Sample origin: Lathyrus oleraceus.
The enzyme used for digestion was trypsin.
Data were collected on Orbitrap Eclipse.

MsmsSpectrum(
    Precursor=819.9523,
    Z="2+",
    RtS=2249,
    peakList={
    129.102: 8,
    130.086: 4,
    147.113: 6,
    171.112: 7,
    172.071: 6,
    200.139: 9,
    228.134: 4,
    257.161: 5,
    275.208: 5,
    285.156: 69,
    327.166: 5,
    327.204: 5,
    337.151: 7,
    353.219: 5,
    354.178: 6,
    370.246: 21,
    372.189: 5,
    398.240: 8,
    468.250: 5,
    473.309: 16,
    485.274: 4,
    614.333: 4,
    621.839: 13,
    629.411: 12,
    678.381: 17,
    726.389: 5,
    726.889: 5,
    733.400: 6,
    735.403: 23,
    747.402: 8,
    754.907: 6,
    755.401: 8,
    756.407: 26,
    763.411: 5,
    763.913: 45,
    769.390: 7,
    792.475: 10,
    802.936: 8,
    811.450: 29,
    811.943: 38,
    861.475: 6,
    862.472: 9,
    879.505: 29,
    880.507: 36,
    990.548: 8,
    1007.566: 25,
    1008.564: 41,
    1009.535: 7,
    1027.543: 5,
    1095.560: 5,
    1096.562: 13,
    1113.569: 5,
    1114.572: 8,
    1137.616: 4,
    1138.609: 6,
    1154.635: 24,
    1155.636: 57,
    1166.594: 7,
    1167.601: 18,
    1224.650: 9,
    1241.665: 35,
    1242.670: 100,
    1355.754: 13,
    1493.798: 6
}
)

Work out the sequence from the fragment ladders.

Converting the precursor at m/z 819.9523 (2+) to neutral mass gives 1637.890 Da.

y ladder from the C-terminus, baseline water + proton = 19.018:
y1 147.113: +128.095 = K
y2 275.208: +128.095 = K
y4 473.309: +198.101 = a gap that could be P + T
y5 629.411: +156.102 = R
y6 792.475: +163.064 = Y
y7 879.505: +87.030 = S
y8 1007.566: +128.061 = Q
y9 1154.635: +147.069 = F
y10 1241.665: +87.030 = S
The gap from the last y ion to the whole peptide (MH+) is 397.23, which corresponds to a gap (residues unknown)

From the N-terminus, the b series, with one proton (1.007) as its origin:
b2 171.112: +170.105 = a gap that could be A + V, or G + L/I
b3 285.156: +114.044 = N
b4 398.240: +113.084 = L/I
b5 485.274: +87.034 = S
b? 1166.594: +681.320 = a gap (residues unknown)

These singly charged ions give only part of the sequence: {170.105}NLSFQSYR{198.101}KK. L stands for leucine or isoleucine, which have the same mass.

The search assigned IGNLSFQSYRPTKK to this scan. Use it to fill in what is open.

IG weighs 170.106, for the gap of 170.105.
PT weighs 198.100, for the gap of 198.101.
Total: 1637.889 Da calculated, 1637.890 Da from the precursor.

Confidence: very high, 99%
Peak assignments: 147.113 y1 +K | 275.208 y2 +K | 473.309 y4 +PT | 629.411 y5 +R | 792.475 y6 +Y | 879.505 y7 +S | 1007.566 y8 +Q | 1154.635 y9 +F | 1241.665 y10 +S | 763.411 y13^2 +GNL | 171.112 b2 +IG | 285.156 b3 +N | 398.240 b4 +L | 485.274 b5 +S | 1166.594 b10 | 129.102 y1-H2O | 130.086 y1-NH3 | 862.472 y7-NH3 | 990.548 y8-NH3 | 1137.616 y9-NH3 | 1224.650 y10-NH3 | 726.389 y12-NH3^2 | 468.250 b5-NH3 | 614.333 b6-H2O | 257.161 a3 | 370.246 a4 | 1138.609 a10 | 327.204 internal PTK | 372.189 internal GNLS | 726.889 y12-NH3^2 M+1